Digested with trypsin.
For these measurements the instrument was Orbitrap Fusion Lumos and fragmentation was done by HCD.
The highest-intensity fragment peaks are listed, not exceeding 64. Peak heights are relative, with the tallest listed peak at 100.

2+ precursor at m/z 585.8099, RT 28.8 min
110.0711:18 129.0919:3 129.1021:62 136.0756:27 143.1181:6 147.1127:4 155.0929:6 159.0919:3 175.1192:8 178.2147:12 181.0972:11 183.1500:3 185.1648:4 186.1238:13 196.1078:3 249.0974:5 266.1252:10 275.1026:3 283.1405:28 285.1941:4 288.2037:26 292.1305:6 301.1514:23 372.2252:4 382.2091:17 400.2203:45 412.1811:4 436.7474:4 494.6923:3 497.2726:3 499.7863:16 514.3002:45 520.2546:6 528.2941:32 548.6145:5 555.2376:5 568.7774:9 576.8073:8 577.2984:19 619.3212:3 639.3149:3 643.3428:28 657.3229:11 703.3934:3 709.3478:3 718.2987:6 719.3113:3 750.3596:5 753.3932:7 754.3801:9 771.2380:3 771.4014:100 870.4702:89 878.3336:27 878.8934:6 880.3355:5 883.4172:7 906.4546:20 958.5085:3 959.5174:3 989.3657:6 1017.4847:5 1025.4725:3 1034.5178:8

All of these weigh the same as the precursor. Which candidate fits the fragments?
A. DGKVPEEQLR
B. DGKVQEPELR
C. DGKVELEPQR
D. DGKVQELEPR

DGKVQEPELR, labeled B. Totals of matched b and y ions: 10 for A, 13 for B, 7 for C and 10 for D.

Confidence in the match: 99%
Fragment annotation: 771.4014: y6, 870.4702: y7, 514.3002: y4, 400.2203: b4, 528.2941: y9^2+, 643.3428: y5, 283.1405: b3-18, 288.2037: y2, 301.1514: b3, 577.2984: precursor-17^2+, 382.2091: b4-18, 499.7863: y8^2+, 186.1238: int. GK, 657.3229: b6, 754.3801: b7, 576.8073: precursor-18^2+, 175.1192: y1, 883.4172: b8, 753.3932: y6-18, 372.2252: a4, 285.1941: int. GKV, 497.2726: y4-17, 639.3149: b6-18